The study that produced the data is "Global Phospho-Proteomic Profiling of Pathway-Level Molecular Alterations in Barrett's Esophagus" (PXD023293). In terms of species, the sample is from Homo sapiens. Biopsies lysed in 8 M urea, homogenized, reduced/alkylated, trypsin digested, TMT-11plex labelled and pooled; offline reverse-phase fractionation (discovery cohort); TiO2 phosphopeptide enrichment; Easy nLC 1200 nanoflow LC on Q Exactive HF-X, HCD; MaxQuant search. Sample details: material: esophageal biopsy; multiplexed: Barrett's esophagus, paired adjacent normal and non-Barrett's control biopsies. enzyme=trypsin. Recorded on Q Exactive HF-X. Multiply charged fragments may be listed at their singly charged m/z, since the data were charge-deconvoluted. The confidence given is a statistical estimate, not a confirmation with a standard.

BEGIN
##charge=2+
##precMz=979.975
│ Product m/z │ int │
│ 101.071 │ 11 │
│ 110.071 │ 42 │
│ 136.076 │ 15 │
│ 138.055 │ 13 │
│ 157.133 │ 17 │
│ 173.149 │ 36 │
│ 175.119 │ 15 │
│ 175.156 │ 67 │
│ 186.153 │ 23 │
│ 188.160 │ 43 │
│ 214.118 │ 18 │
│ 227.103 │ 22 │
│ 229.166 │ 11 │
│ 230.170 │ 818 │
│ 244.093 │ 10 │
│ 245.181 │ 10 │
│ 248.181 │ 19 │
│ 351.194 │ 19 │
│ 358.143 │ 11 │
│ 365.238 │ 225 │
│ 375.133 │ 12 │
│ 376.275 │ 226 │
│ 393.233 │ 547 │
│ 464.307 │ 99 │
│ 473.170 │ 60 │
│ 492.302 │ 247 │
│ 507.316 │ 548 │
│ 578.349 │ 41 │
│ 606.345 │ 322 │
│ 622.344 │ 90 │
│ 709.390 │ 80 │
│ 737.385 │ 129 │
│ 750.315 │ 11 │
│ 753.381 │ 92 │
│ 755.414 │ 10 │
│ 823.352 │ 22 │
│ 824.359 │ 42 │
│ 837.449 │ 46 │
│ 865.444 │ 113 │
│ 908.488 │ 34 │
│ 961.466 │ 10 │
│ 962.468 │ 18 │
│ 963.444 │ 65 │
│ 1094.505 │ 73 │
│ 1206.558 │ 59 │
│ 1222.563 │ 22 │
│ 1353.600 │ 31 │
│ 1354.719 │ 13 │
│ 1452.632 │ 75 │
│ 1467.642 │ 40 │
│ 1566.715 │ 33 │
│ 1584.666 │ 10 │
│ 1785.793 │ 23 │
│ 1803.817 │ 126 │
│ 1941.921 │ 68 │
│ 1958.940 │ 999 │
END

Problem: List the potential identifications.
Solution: (tmt)-YVNMQDPEMDMK(tmt)
Conf.: very high

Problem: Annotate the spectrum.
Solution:
Q immonium 101.07
Y immonium 136.08
int(VN) 214.12
int(PE) 227.10
whole tag 230.17
int(QD) 244.09
int(PEM) 358.14
a1 365.24
int(MQD) 375.13
y1 376.28
b1 393.23
a2 464.31
int(DPEM) 473.17
b2 492.30
y2 507.32
a3 578.35
b3 606.35
y3 622.34
a4 709.39
b4 737.39
y4 753.38
a5 837.45
b5 865.44
y6-H2O 961.47
b6-H2O 962.47
b6-NH3 963.44
y7 1094.51
b8 1206.56
y8 1222.56
y9 1353.60
b10 1452.63
y10 1467.64
y11 1566.72
precursor 1958.94